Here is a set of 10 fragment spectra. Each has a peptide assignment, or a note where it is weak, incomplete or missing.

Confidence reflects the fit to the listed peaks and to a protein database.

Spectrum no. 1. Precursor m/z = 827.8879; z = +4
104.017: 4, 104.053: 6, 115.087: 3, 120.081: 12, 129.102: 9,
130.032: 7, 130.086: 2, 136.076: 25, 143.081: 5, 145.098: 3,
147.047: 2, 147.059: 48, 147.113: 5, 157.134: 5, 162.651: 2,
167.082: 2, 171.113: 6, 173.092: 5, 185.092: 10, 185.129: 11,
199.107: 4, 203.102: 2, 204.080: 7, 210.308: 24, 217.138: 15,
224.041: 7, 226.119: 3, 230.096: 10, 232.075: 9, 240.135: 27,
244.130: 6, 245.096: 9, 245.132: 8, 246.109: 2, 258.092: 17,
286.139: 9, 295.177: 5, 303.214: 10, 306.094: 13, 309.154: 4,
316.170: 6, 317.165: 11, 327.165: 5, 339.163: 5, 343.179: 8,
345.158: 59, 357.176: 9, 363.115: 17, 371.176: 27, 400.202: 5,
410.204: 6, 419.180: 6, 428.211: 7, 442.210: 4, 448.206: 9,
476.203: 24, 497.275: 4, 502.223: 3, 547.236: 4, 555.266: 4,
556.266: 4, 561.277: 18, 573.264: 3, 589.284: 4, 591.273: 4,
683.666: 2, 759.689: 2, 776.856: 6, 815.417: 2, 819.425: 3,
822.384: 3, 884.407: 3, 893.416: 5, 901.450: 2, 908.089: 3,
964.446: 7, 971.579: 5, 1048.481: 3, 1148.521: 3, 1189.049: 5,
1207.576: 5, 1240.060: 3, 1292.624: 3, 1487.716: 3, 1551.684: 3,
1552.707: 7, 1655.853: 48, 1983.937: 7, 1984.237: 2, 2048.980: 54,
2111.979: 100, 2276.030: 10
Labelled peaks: 147.113 is y1 +K; 303.214 is y2 +R; 822.384 is y6; 893.416 is y7 +A; 964.446 is y8 +A; 556.266 is y9(2+) +F; 371.176 is y9(3+); 2111.979 is y18; 171.113 is b2 +IG; 345.158 is b3 +C[+71.0371]; 476.203 is b4 +M; 589.284 is b5 +I; 1983.937 is b18; 129.102 is y1-H2O; 130.086 is y1-NH3; 1487.716 is y13-CH4SO; 317.165 is a3; 448.206 is a4; 226.119 is AAT-H2O internal; 244.130 is AAT internal; 316.170 is MIA internal; 363.115 is GC[+71.0371]M internal; 419.180 is C[+71.0371]MI internal; 104.053 is M immonium; 120.081 is F immonium; 136.076 is Y immonium
Peptide call: IGC[+71.0371]MIAATTTYPM[+15.9949]TSKPEDVFAAM[+15.9949]ENERK, probable, 90%
Measured neutral mass: 3307.522 Da

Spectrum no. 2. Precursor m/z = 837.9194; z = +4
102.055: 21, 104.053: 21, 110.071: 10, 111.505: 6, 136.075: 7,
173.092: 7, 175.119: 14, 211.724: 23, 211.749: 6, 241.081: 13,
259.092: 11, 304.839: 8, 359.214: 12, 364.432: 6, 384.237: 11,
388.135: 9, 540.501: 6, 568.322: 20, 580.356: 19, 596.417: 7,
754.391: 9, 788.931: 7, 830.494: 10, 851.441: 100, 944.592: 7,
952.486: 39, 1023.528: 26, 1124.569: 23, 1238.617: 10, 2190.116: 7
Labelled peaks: 175.119 is y1 +R; 568.322 is y4 +FFV; 754.391 is y6 +AD; 851.441 is y7 +P; 952.486 is y8 +T; 1023.528 is y9 +A; 1124.569 is y10 +T; 384.237 is b3 +RNI; 580.356 is b5 +PV; 359.214 is b6(2+) +H; 830.494 is b7 +I; 173.092 is TA internal; 241.081 is EE-H2O internal; 259.092 is EE internal; 388.135 is EEE internal; 102.055 is E immonium; 104.053 is M immonium; 110.071 is H immonium; 136.075 is Y immonium
Peptide call: RNIPVHILAEAEYSIEEEMTATPADFFVR, probable, 90%
Error: -0.3 ppm
Cleavages seen: 11 of 28
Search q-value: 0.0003
Measured neutral mass: 3347.648 Da

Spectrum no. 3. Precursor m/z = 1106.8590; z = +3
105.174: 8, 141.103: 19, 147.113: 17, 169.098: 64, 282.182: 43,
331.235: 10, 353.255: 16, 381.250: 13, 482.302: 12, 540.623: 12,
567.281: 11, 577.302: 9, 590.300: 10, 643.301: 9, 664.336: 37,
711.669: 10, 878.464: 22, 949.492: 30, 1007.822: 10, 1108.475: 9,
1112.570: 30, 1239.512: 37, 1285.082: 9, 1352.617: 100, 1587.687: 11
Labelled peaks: 147.113 is y1 +K; 331.235 is y3 +AI; 577.302 is y5 +DM; 664.336 is y6 +S; 878.464 is y8 +TI; 949.492 is y9 +A; 1112.570 is y10 +Y; 1108.475 is b10; 1239.512 is b11 +M; 1352.617 is b12 +I; 141.103 is PA-CO internal; 169.098 is PA internal; 282.182 is IPA internal; 381.250 is PAIV internal; 482.302 is PAIVT internal
Peptide call: AKYEDGDTDLMIPAIVTDEEYATISDMAIK, probable, 90%
Error: -0.6 ppm
Cleavages seen: 10 of 29
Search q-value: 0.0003
Measured neutral mass: 3317.555 Da

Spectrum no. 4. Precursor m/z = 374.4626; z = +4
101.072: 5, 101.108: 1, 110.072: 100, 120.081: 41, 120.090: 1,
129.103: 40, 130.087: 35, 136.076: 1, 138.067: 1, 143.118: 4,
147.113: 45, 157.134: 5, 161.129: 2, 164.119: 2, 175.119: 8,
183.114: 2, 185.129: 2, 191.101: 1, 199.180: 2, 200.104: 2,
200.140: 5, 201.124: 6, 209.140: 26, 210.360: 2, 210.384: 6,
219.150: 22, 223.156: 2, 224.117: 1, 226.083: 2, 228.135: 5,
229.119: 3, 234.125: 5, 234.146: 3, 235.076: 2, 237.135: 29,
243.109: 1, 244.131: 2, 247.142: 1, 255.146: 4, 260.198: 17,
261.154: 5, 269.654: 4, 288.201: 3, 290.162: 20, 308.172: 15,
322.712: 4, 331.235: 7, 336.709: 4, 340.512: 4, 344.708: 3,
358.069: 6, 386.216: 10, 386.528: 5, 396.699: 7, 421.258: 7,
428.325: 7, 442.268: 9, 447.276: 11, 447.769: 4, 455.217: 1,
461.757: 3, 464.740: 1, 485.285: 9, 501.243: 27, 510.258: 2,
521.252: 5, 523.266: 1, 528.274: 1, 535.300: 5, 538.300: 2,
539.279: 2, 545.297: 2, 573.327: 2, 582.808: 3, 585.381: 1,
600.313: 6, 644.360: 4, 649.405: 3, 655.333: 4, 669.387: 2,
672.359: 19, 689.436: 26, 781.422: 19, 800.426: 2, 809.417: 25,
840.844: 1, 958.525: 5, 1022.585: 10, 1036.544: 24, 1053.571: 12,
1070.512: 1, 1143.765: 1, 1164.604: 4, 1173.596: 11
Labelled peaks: 147.113 is y1 +K; 260.198 is y2 +L; 331.235 is y3 +A; 237.135 is b2 +HV; 308.172 is b3 +A; 421.258 is b4 +L; 535.300 is b5 +N; 672.359 is b6 +H; 809.417 is b7 +H; 461.757 is b8(2+) +I; 1036.544 is b9 +N; 1164.604 is b10 +Q; 582.808 is b10(2+); 129.103 is y1-H2O; 130.087 is y1-NH3; 442.268 is y4-NH3; 669.387 is y6-NH3; 290.162 is b3-H2O; 655.333 is b6-NH3; 396.699 is b7-NH3(2+); 510.258 is b9-NH3(2+); 209.140 is a2; 644.360 is a6; 781.422 is a7; 157.134 is AL-CO internal; 185.129 is AL internal; 200.104 is QA internal; 200.140 is LN-CO internal; 228.135 is LN internal; 243.109 is NQ internal; 101.072 is Q immonium; 101.108 is K immonium; 110.072 is H immonium
Peptide call: HVALNHHINQALK, confident, 99%
Error: -0.2 ppm
Cleavages seen: 11 of 12
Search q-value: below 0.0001
Measured neutral mass: 1493.821 Da

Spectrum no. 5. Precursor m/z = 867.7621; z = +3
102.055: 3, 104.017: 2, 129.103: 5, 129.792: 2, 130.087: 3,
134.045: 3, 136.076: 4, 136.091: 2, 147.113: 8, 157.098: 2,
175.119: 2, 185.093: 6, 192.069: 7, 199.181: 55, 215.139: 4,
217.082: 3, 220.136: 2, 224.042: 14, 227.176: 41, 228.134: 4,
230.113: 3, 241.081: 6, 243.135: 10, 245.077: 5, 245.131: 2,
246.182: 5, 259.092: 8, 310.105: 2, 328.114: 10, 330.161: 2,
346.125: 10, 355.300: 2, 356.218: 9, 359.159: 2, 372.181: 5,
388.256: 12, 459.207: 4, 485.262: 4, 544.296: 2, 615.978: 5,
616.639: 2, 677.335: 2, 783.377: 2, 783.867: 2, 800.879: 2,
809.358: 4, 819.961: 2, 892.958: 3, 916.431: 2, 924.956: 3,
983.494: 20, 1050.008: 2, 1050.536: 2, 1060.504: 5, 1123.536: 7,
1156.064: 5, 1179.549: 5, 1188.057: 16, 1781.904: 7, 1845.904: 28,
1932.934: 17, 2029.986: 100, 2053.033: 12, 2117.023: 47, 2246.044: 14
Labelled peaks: 147.113 is y1 +K; 246.182 is y2 +V; 388.256 is y4 +AA; 1845.904 is y17; 1932.934 is y18 +S; 2029.986 is y19 +P; 2117.023 is y20 +S; 1123.536 is y21(2+) +E; 1188.057 is y22(2+) +E; 227.176 is b2 +LL; 356.218 is b3 +E; 485.262 is b4 +E; 1050.008 is b19(2+); 129.103 is y1-H2O; 130.087 is y1-NH3; 1781.904 is y17-CH4SO; 2053.033 is y20-CH4SO; 1156.064 is y22-CH4SO(2+); 1179.549 is y22-NH3(2+); 199.181 is a2; 157.098 is SP-CO internal; 185.093 is SP internal; 215.139 is LE-CO internal; 217.082 is ES internal; 241.081 is EE-H2O internal; 243.135 is LE internal; 259.092 is EE internal; 328.114 is EES-H2O internal; 346.125 is EES internal; 459.207 is LEES internal; 102.055 is E immonium
Peptide call: LLEESPSPALDSEIREQM(ox)GDAAVK, probable, 90%
Error: +0.2 ppm
Cleavages seen: 10 of 23
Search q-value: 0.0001
Measured neutral mass: 2600.264 Da

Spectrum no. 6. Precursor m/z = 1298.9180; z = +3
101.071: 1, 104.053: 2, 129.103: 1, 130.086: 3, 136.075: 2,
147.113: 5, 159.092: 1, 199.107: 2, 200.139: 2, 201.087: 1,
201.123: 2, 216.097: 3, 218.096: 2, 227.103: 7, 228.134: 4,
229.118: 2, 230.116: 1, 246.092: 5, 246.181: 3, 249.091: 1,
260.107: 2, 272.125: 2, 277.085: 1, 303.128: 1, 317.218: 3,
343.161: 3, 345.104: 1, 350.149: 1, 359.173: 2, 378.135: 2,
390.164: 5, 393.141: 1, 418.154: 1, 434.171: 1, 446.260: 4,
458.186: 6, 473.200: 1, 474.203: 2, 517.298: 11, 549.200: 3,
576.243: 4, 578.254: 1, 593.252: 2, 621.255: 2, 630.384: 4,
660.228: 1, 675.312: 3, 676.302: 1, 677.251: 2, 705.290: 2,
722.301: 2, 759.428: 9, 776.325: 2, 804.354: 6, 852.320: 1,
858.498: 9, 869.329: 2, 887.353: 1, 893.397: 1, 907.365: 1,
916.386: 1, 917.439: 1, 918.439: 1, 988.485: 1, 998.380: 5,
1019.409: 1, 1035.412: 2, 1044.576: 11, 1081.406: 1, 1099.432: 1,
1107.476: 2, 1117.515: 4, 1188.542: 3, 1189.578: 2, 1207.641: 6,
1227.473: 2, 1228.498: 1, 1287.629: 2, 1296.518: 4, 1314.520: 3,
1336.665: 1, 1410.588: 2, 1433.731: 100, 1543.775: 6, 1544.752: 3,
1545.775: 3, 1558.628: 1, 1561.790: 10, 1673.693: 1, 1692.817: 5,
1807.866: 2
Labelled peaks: 147.113 is y1 +K; 246.181 is y2 +V; 317.218 is y3 +A; 446.260 is y4 +E; 517.298 is y5 +A; 630.384 is y6 +I; 759.428 is y7 +E; 858.498 is y8 +V; 1044.576 is y9 +W; 1207.641 is y10 +Y; 1336.665 is y11 +E; 1433.731 is y12 +P; 1561.790 is y13 +Q; 1692.817 is y14 +M; 229.118 is b2 +LD; 343.161 is b3 +N; 458.186 is b4 +D; 621.255 is b5 +Y; 722.301 is b6 +T; 869.329 is b7 +M(ox); 998.380 is b8 +E; 1099.432 is b9 +T; 1227.473 is b10 +Q; 1314.520 is b11 +S; 1558.628 is b13 +LM; 129.103 is y1-H2O; 130.086 is y1-NH3; 1543.775 is y13-H2O; 1544.752 is y13-NH3; 852.320 is b7-NH3; 1081.406 is b9-H2O; 1296.518 is b11-H2O; 1410.588 is b12-NH3; 201.123 is a2; 593.252 is a5; 199.107 is PE-CO internal; 200.139 is NI-CO internal; 201.087 is AE internal; 216.097 is QS internal; 218.096 is MN-CO internal; 227.103 is PE internal; 228.134 is NI internal; 230.116 is TQ internal; 246.092 is MN internal; 249.091 is TM(ox) internal; 260.107 is MQ internal; 272.125 is AEA internal; 277.085 is M(ox)E internal; 303.128 is STN internal; 345.104 is DND internal; 350.149 is YW internal; 359.173 is LMN internal; 378.135 is TM(ox)E internal; 390.164 is PEY internal; 393.141 is NDY internal; 418.154 is DSTN internal; 434.171 is STNM internal; 474.203 is MNID internal; 576.243 is PEYW internal; 675.312 is PEYWV internal; 804.354 is PEYWVE internal; 101.071 is Q immonium; 104.053 is M immonium; 136.075 is Y immonium; 159.092 is W immonium
Peptide call: LDNDYTM(ox)ETQSLMNIDSTNMQPEYWVEIAEAVK, confident, 99%
Error: -0.0 ppm
Cleavages seen: 25 of 32
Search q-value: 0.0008
Measured neutral mass: 3893.732 Da

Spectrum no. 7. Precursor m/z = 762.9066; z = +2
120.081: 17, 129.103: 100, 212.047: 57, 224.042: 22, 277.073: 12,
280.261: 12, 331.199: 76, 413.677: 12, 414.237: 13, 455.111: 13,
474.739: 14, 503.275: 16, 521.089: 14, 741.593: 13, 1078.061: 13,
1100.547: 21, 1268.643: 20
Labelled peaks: 503.275 is y4; 1268.643 is y10; 129.103 is y1-H2O; 120.081 is F immonium
Peptide call: KQFETFQILNEK, possible, 60%
Measured neutral mass: 1523.799 Da

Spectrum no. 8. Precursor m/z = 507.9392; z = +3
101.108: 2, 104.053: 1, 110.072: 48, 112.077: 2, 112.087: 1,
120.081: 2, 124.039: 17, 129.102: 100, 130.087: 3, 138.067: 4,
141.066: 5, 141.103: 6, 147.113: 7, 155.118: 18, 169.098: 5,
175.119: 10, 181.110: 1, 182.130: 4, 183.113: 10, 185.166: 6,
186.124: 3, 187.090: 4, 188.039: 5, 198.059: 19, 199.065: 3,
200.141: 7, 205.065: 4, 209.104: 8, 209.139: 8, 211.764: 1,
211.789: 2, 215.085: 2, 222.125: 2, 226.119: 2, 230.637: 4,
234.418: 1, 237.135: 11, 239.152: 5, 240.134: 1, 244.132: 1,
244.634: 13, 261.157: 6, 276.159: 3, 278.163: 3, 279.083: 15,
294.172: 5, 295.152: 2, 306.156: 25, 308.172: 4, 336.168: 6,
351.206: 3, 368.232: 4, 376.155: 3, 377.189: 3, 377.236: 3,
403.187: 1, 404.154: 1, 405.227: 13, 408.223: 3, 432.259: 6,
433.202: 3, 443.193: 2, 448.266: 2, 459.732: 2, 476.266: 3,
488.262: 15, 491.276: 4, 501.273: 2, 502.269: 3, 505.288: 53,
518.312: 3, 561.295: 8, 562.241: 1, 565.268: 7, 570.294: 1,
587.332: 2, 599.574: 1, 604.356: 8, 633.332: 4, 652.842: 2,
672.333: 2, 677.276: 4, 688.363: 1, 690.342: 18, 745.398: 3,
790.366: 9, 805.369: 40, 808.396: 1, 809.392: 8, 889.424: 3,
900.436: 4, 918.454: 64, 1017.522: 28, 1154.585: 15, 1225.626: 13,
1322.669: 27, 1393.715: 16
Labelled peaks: 147.113 is y1 +K; 276.159 is y2 +E; 432.259 is y3 +R; 561.295 is y4 +E; 690.342 is y5 +E; 805.369 is y6 +D; 403.187 is y6(2+); 918.454 is y7 +I; 459.732 is y7(2+); 1017.522 is y8 +V; 1154.585 is y9 +H; 1225.626 is y10 +A; 1322.669 is y11 +P; 1393.715 is y12 +A; 200.141 is b2 +KA; 368.232 is b4 +PA; 505.288 is b5 +H; 604.356 is b6 +V; 688.363 is b12(2+); 129.102 is y1-H2O; 130.087 is y1-NH3; 672.333 is y5-H2O; 900.436 is y7-H2O; 652.842 is y11-H2O(2+); 182.130 is b2-H2O; 183.113 is b2-NH3; 351.206 is b4-NH3; 488.262 is b5-NH3; 244.634 is b5-NH3(2+); 587.332 is b6-NH3; 294.172 is b6-NH3(2+); 408.223 is b8-NH3(2+); 101.108 is a1; 502.269 is p-NH3(3+); 141.103 is AP-CO internal; 169.098 is AP internal; 181.110 is AH-CO internal; 209.104 is AH internal; 209.139 is HV-CO internal; 237.135 is HV internal; 240.134 is APA internal; 306.156 is PAH internal; 308.172 is AHV internal; 405.227 is PAHV internal; 518.312 is PAHVI internal; 633.332 is PAHVID internal; 110.072 is H immonium; 112.087 is R-NH3 immonium
Peptide call: KAPAHVIDEEREK, confident, 99%
Error: +0.7 ppm
Cleavages seen: 12 of 12
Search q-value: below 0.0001
Measured neutral mass: 1520.796 Da

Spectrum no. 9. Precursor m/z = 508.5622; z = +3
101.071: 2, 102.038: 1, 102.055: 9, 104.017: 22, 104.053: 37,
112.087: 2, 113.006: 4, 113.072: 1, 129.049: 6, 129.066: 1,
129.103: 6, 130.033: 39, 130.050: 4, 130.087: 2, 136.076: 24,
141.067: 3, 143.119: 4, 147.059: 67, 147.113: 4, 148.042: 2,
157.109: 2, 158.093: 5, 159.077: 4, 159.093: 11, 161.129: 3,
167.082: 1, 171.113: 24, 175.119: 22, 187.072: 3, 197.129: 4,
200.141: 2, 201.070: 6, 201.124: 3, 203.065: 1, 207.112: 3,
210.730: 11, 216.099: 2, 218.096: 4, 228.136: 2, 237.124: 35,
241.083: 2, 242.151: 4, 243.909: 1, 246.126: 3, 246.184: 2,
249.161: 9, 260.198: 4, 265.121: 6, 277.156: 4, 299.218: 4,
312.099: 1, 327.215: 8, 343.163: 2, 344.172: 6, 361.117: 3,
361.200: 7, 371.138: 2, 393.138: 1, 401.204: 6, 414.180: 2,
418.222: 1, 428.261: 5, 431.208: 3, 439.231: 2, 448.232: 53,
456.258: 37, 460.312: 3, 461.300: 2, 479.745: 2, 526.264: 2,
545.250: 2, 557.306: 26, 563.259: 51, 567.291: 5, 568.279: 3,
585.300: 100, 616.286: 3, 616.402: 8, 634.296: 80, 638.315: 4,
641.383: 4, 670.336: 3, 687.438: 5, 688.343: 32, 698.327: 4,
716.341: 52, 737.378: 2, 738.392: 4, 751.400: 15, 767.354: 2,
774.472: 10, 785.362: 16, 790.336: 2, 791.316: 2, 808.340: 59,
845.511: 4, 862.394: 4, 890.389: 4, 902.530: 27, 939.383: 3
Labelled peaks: 175.119 is y1 +R; 361.200 is y2 +W; 448.232 is y3 +S; 563.259 is y4 +D; 634.296 is y5 +A; 808.340 is y6 +C[+71.0371]; 939.383 is y7 +M; 327.215 is b3 +RGL; 456.258 is b4 +E; 585.300 is b5 +E; 716.341 is b6 +M; 890.389 is b7 +C[+71.0371]; 157.109 is y1-H2O; 158.093 is y1-NH3; 344.172 is y2-NH3; 431.208 is y3-NH3; 545.250 is y4-H2O; 616.286 is y5-H2O; 790.336 is y6-H2O; 791.316 is y6-NH3; 439.231 is b4-NH3; 567.291 is b5-H2O; 568.279 is b5-NH3; 698.327 is b6-H2O; 299.218 is a3; 428.261 is a4; 557.306 is a5; 688.343 is a6; 862.394 is a7; 143.119 is GL-CO internal; 159.077 is AD-CO internal; 171.113 is GL internal; 187.072 is AD internal; 203.065 is DS internal; 361.117 is C[+71.0371]AD internal; 102.055 is E immonium; 104.053 is M immonium; 112.087 is R-NH3 immonium; 159.093 is W immonium
Peptide call: RGLEEMC[+71.0371]ADSWR, probable, 90%
Measured neutral mass: 1522.665 Da

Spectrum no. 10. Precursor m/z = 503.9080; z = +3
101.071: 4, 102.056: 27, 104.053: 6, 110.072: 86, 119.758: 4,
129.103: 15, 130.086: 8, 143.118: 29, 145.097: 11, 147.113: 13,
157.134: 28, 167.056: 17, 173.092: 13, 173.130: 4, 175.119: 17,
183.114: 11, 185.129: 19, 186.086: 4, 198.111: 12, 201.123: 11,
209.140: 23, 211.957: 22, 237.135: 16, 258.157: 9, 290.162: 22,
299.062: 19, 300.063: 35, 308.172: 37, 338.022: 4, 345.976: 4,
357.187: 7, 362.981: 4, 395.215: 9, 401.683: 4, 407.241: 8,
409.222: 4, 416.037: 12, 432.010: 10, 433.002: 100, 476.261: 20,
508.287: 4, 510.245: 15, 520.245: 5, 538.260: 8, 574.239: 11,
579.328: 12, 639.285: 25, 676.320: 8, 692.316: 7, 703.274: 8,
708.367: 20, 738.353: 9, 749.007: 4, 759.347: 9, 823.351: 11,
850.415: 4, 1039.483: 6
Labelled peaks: 175.119 is y1 +R; 574.239 is y4 +DHM(ox); 703.274 is y5 +E; 401.683 is y6(2+) +V; 308.172 is b3 +GLH; 407.241 is b4 +V; 508.287 is b5 +T; 579.328 is b6 +A; 290.162 is b6(2+); 708.367 is b7 +E; 258.157 is y2-CH4SO; 510.245 is y4-CH4SO; 639.285 is y5-CH4SO; 738.353 is y6-CH4SO; 1039.483 is y9-CH4SO; 395.215 is b8-H2O(2+); 143.118 is a2; 409.222 is HVTA internal; 102.056 is E immonium; 104.053 is M immonium; 110.072 is H immonium
Peptide call: GLHVTAEVEDHM(ox)R, confident, 99%
Error: -1.3 ppm
Cleavages seen: 8 of 12
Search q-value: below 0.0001
Measured neutral mass: 1508.702 Da

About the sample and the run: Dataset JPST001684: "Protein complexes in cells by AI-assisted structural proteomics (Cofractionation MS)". Material from Bacillus subtilis subsp. subtilis str. 168 was analysed. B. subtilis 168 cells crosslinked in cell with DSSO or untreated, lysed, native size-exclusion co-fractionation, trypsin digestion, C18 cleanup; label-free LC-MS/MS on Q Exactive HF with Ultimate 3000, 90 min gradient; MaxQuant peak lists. Enzymatic digestion was performed using trypsin.